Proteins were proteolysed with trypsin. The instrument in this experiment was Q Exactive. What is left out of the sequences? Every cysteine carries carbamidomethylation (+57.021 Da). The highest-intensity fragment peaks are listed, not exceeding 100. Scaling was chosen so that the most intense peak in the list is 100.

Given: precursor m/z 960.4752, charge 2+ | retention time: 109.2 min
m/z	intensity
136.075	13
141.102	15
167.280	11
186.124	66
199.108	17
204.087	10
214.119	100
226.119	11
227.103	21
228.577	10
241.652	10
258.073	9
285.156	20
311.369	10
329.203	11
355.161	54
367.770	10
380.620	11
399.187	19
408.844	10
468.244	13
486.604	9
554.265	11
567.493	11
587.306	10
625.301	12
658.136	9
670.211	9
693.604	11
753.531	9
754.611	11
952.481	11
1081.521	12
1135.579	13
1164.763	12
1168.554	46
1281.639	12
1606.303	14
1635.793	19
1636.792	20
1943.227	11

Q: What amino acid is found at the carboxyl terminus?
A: That is lysine (K).

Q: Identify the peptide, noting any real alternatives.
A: NVAPEQLSEVLDAMFEK, high

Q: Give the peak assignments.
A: 186.124 a2, 199.108 internal PE-CO, 214.119 b2, 227.103 internal PE, 285.156 b3, 355.161 internal PEQ, 468.244 internal PEQL, 554.265 y4, 625.301 y5, 952.481 y8, 1081.521 y9, 1168.554 y10, 1281.639 y11, 1635.793 y14, 1636.792 y14 isotope